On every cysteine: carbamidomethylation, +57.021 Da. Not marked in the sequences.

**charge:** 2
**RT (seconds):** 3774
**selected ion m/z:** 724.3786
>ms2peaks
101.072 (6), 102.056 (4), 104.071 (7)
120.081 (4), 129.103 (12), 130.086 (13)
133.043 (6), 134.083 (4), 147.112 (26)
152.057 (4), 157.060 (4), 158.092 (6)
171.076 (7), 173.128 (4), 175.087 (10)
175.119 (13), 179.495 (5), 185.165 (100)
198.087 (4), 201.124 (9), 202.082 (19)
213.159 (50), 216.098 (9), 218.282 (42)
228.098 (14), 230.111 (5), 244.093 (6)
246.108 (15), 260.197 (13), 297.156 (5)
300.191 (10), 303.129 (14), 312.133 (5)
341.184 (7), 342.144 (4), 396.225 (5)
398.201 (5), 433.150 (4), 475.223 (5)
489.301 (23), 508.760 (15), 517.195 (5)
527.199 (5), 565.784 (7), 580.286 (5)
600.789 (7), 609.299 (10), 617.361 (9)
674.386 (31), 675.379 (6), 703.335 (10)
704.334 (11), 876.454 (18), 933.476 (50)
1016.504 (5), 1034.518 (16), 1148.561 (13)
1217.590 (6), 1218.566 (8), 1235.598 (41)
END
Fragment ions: {"immonium Q": 101.072, "y1-H2O": 129.103, "y1-NH3": 130.086, "y1": 147.112, "int(LS-CO)": 173.128, "a2": 185.165, "int(NT-H2O)": 198.087, "int(LS)": 201.124, "int(SN)": 202.082, "b2": 213.159, "int(NT)": 216.098, "int(QT)": 230.111, "y2": 260.197, "b3": 300.191, "int(SNT)": 303.129, "b4-H2O": 396.225, "y4": 489.301, "y9-H2O^2+": 508.760, "y10-H2O^2+": 565.784, "y11-H2O^2+": 609.299, "y5": 617.361, "y6": 674.386, "y7": 876.454, "y8": 933.476, "y9-H2O": 1016.504, "y9": 1034.518, "y10": 1148.561, "y11-H2O": 1217.590, "y11-NH3": 1218.566, "y11": 1235.598}
Possible peptides:
1. VLSNTGW(+15.99)GQTQIK	90%
Elemental formula: C63H102N18O21
Theoretical neutral mass: 1446.7467 Da
Cleavages seen: 10 of 12
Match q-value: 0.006
Protein: Trinucleotide repeat-containing gene 6B protein (TNRC6B, Q9UPQ9)
Residues: 617-629
Taxon: Homo sapiens
Precursor neutral mass: 1446.743 Da
Order not shown by the fragments: V1-L2, T10-Q11

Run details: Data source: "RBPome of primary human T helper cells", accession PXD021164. Organism(s): Homo sapiens. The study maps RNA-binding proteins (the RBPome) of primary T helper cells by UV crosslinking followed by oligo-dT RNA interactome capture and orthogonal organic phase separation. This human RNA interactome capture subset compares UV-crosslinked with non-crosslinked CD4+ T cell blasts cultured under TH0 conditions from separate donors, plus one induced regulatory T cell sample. Sample details: material: induced regulatory CD4+ T cells; treatment: UV crosslinking; extract: oligo-dT RNA interactome capture eluate, RNase treated. Protein cleavage by trypsin. Instrument and fragmentation method: Q Exactive HF, HCD.